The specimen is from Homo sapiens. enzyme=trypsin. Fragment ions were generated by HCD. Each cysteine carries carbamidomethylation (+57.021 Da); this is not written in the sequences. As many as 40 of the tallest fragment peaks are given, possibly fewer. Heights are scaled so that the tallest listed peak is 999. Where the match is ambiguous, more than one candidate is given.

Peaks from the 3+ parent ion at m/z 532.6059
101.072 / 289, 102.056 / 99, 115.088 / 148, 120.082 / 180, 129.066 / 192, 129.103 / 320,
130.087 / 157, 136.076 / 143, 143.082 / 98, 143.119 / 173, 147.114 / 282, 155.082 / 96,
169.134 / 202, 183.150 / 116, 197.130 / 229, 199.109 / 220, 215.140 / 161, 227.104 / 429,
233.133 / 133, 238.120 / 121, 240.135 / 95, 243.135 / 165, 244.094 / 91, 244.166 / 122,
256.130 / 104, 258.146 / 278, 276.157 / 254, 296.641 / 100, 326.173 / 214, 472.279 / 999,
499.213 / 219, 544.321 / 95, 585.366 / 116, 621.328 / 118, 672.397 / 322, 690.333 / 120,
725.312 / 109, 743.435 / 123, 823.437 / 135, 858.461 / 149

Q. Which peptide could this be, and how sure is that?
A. GAPEPGTQDASIPVEK
Confidence: high

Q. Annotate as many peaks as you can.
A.
101.072  a2
102.056  imm. E
129.066  b2
129.103  y1-H2O
130.087  y1-NH3
147.114  y1
155.082  int. PG
169.134  int. PV-CO
197.130  int. PV
199.109  int. PE-CO
227.104  int. PE
238.120  int. PGT-H2O
244.094  int. QD
256.130  int. PGT
258.146  y2-H2O
276.157  y2
326.173  int. PVE
472.279  y4
585.366  y5
621.328  y12²⁺
672.397  y6
743.435  y7
858.461  y8

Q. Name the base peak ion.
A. The signal at m/z 472.279 is annotated y4: the last 4 residues (PVEK), charge 1+.

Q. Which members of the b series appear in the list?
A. b2.